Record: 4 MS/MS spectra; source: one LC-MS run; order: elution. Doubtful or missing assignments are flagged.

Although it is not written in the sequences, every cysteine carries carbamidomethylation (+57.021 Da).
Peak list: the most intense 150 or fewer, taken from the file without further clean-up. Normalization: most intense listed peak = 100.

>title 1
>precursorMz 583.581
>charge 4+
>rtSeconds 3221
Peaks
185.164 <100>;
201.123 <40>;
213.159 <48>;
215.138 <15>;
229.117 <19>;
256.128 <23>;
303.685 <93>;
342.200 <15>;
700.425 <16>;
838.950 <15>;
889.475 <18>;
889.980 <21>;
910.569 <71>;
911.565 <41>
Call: VLEVITGVATTKVEGVHSLHNK [weak]
Observed mass: 2330.295 Da
Annotation: a2 at 185.16 | int(SL) at 201.12 | b2 at 213.16 | int(IT) at 215.14 | int(EV) at 229.12 | b3 at 342.20 | y16^2 at 838.95 | y17^2 at 889.48 | y17^2+i at 889.98

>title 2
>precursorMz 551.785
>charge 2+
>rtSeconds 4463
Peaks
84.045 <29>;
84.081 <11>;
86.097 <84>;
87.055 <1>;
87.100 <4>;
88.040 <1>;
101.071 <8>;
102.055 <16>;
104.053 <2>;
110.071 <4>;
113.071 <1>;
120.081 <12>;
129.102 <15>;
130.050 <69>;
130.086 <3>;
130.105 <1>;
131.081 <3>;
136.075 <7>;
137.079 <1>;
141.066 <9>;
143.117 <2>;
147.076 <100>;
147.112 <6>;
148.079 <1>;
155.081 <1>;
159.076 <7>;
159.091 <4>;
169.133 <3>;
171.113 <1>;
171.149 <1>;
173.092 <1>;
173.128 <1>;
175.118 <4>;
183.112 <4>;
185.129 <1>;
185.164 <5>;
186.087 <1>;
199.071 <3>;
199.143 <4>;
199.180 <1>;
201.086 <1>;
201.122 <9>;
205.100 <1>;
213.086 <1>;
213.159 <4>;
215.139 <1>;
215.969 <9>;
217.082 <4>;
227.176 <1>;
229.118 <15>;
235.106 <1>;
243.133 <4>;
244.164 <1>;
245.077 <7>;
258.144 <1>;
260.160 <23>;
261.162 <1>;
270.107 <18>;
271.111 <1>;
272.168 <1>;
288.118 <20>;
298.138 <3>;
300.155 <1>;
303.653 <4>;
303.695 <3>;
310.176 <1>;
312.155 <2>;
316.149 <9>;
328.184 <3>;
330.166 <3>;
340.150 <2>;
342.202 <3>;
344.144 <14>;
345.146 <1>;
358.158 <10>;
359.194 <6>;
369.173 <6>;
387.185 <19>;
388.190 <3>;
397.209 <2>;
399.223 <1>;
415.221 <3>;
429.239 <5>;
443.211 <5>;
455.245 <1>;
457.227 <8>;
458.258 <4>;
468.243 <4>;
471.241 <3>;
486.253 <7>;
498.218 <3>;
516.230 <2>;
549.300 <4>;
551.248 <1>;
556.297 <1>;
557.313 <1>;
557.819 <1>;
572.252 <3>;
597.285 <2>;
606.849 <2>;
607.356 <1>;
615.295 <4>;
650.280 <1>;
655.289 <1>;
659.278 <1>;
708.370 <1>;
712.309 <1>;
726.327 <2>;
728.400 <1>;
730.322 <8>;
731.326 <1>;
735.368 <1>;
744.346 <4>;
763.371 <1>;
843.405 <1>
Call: ASEVVEDIIQ [very strong]
Chemical formula: C47H79N11O19
Calculated monoisotopic mass: 1101.5554 Da
Observed mass: 1101.555 Da
Annotation: Imm-E-H2O at 84.05 | Imm-L/I at 86.10 | Imm-L/I+i at 87.10 | Imm-D at 88.04 | Imm-Q at 101.07 | Imm-E at 102.06 | y1-NH3 at 130.05 | a2 at 131.08 | b2-H2O at 141.07 | y1 at 147.08 | y1+i at 148.08 | b2 at 159.08 | int(VV-CO) at 171.15 | int(SE-H2O) at 199.07 | int(VV) at 199.14 | int(II-CO) at 199.18 | int(EV-CO) at 201.12 | int(SE) at 217.08 | int(II) at 227.18 | int(EV) at 229.12 | y2-NH3 at 243.13 | int(ED) at 245.08 | y2 at 260.16 | y2+i at 261.16 | b3-H2O at 270.11 | b3-H2O+i at 271.11 | b3 at 288.12 | int(SEV-H2O) at 298.14 | int(EVV-H2O) at 310.18 | int(SEV) at 316.15 | int(EVV) at 328.18 | int(EDI-H2O) at 340.15 | int(DII) at 342.20 | int(VED) at 344.14 | int(VED)+i at 345.15 | int(EDI) at 358.16 | a4 at 359.19 | b4-H2O at 369.17 | b4 at 387.19 | b4+i at 388.19 | int(VVED) at 443.21 | int(EVVE) at 457.23 | a5 at 458.26 | b5-H2O at 468.24 | y4-NH3 at 471.24 | b5 at 486.25 | b6-H2O at 597.29 | b6 at 615.30 | b7-H2O at 712.31 | b7 at 730.32 | b7+i at 731.33 | b8 at 843.41

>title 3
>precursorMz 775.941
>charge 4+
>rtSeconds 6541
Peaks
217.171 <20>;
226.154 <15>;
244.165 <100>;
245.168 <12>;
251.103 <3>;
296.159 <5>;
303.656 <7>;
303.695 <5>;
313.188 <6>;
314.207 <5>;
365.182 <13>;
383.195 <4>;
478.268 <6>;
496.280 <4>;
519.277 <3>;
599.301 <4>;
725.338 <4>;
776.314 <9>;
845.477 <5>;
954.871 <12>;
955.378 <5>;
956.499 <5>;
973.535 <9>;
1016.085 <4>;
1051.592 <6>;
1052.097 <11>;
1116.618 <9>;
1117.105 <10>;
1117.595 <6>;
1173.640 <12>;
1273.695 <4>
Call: QALSLLMATIKRPELLLLDEHTAALDPK [weak]
Observed mass: 3099.735 Da
Annotation: y2-H2O at 226.15 | y2 at 244.17 | y2+i at 245.17 | b3-NH3 at 296.16 | b3 at 313.19 | int(LSL) at 314.21 | b4-NH3 at 383.20 | b5-NH3 at 496.28 | b19-NH3^2 at 1052.10 | b20-NH3^2 at 1116.62

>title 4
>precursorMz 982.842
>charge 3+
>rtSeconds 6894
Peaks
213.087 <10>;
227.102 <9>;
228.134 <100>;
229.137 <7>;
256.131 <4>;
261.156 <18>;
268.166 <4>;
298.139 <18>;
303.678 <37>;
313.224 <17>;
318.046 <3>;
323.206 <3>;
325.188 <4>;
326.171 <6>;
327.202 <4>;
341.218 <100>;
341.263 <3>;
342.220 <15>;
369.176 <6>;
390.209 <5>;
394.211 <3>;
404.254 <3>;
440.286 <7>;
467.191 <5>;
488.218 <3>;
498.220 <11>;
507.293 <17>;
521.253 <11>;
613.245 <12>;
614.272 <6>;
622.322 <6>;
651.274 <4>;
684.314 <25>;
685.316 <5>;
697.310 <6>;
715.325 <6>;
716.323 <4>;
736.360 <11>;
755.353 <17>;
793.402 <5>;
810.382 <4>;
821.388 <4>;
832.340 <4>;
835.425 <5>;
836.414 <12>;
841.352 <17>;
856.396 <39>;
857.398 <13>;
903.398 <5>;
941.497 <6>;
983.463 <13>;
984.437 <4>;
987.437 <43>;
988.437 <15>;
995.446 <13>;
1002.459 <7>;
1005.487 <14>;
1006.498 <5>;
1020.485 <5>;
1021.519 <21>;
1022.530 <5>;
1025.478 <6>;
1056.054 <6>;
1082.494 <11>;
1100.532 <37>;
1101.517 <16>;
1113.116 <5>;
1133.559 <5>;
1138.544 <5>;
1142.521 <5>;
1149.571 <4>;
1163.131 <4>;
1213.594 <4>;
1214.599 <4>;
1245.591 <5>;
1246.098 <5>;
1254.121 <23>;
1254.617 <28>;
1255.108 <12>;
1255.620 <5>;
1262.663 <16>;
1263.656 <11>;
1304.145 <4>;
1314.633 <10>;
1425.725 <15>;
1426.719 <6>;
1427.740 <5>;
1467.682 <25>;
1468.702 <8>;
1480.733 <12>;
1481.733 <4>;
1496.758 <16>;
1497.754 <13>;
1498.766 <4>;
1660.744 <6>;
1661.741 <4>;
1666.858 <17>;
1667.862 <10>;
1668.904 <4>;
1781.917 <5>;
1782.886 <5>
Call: NILVPEAAEDLDGLAYLQGKDVDFVNK [very strong]
Chemical formula: C132H208N32O44
Calculated monoisotopic mass: 2945.5022 Da
Observed mass: 2945.504 Da
Annotation: int(PE) at 227.10 | b2 at 228.13 | b2+i at 229.14 | y2 at 261.16 | int(PEA) at 298.14 | a3 at 313.22 | b3-H2O at 323.21 | int(VPE) at 326.17 | b3 at 341.22 | b3+i at 342.22 | int(PEAA) at 369.18 | b4 at 440.29 | int(PEAAE) at 498.22 | y4 at 507.29 | int(PEAAED) at 613.25 | y5 at 622.32 | y7 at 836.41 | y9 at 1021.52 | y9+i at 1022.53 | b20^2 at 1056.05 | y10 at 1149.57 | y23-NH3^2 at 1245.59 | y23-NH3^2+i at 1246.10 | y23^2 at 1254.12 | y23^2+i at 1254.62 | y23^2+2i at 1255.11 | y11 at 1262.66 | y11+i at 1263.66 | y12 at 1425.73 | y12+i at 1426.72 | y13 at 1496.76 | y13+i at 1497.75 | y13+2i at 1498.77 | y15 at 1666.86 | y15+i at 1667.86 | y16 at 1781.92
Apparently also in the isolation window: TATYSYYAVPVAGSSDTLLMTAYMTNR, charge 3, m/z 983.13; its peaks: y3 at 390.21 | y4 at 521.25 | y5 at 684.31 | y6 at 755.35 | y7 at 856.40 | y8 at 987.44

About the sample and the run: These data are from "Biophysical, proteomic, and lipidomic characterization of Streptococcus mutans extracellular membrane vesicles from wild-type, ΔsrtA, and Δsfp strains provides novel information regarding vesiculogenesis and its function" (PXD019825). Species of origin: Streptococcus mutans serotype C. Sample conditions: material: cytoplasmic membrane; medium: Terleckyj defined medium; genotype: wild type. The proteins were cleaved with trypsin. Mass spectrometer: Q Exactive HF.